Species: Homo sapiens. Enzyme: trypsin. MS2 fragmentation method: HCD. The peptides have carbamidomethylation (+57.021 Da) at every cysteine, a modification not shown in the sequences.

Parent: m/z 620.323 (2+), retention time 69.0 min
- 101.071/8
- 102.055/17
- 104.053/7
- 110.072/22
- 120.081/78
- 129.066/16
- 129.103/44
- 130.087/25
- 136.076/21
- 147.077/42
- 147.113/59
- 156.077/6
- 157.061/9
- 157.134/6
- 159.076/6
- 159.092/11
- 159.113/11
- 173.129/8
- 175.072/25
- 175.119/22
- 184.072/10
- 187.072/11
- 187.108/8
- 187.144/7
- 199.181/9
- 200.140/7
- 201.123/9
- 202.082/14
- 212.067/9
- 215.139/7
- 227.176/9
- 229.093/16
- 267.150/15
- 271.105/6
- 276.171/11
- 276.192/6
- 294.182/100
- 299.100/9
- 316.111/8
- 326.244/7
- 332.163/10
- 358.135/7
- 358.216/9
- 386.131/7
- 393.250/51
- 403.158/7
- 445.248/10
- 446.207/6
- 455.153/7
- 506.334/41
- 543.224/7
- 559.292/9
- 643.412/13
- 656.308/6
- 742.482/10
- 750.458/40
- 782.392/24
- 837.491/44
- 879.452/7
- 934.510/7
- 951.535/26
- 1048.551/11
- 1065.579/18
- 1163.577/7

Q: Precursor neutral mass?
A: 1238.631 Da; that is (m/z − 1.00728) times 2.

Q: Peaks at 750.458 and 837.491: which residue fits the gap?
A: They sit 87.033 apart, and that matches serine (S) (residue mass 87.032).

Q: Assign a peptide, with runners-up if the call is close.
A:
* SSNNSMLLVFK [99%]

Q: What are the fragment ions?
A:
147.113,y1 +K
294.182,y2 +F
393.250,y3 +V
506.334,y4 +L
750.458,y6 +ML
837.491,y7 +S
951.535,y8 +N
1065.579,y9 +N
175.072,b2 +SS
403.158,b4 +NN
129.103,y1-H2O
130.087,y1-NH3
276.171,y2-H2O
934.510,y8-NH3
1048.551,y9-NH3
157.061,b2-H2O
271.105,b3-H2O
386.131,b4-NH3
147.077,a2
184.072,int SN-H2O
199.181,int LL-CO
202.082,int SN
227.176,int LL
229.093,int NN
326.244,int LLV
332.163,int SML
358.216,int MLL
445.248,int SMLL
446.207,int NSML
104.053,imm. M
120.081,imm. F

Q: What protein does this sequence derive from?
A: Cubilin (CUBN, O60494), residues 3123 to 3133.